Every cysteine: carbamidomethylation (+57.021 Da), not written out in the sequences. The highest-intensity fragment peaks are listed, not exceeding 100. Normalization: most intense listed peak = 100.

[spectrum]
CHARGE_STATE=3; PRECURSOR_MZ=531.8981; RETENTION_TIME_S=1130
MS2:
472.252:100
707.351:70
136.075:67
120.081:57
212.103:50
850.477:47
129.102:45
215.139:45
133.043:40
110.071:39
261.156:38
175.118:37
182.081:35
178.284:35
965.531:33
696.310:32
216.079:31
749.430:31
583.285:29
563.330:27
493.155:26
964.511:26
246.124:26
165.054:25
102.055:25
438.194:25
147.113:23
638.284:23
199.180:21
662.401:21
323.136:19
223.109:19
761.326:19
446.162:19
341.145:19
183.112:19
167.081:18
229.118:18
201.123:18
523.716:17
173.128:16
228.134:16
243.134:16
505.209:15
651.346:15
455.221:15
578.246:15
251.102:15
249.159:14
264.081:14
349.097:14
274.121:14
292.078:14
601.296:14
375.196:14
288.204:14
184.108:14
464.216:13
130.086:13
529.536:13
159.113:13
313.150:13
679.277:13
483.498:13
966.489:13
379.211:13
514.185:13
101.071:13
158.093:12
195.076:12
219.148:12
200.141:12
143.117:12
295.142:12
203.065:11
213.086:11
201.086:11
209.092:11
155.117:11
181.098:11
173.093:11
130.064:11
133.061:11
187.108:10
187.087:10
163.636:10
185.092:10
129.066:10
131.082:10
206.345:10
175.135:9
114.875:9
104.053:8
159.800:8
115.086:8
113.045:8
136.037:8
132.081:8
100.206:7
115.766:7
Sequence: CMGSGLNLCEPNNK
Chance of being right: 99%
Mods: only the fixed ones
Formula: C62H104N20O23S3
Calculated monoisotopic mass: 1592.6745 Da
Source protein: Serotransferrin (TF, P02787)
Position in protein: 517-530
Protein's organism: Homo sapiens
Neutral mass: 1592.672 Da
Peptide ends: one end was not made by the enzyme
Assignments: 102.055 (immonium E), 104.053 (immonium M), 129.102 (y1-H2O), 130.086 (y1-NH3), 131.082 (y2²⁺), 133.043 (a1), 147.113 (y1), 261.156 (y2), 264.081 (a2), 292.078 (b2), 349.097 (b3), 375.196 (y3), 455.221 (y4-NH3), 472.252 (y4), 493.155 (b5), 583.285 (y5-H2O), 601.296 (y5), 761.326 (y6)

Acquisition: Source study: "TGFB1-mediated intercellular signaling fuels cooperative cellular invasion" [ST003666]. This sample is of Homo sapiens origin. Sample conditions: material: conditioned medium; strain: follower subpopulation. Digestion protease: trypsin. These are HCD spectra acquired on Thermo Orbitrap Fusion Lumos Tribrid.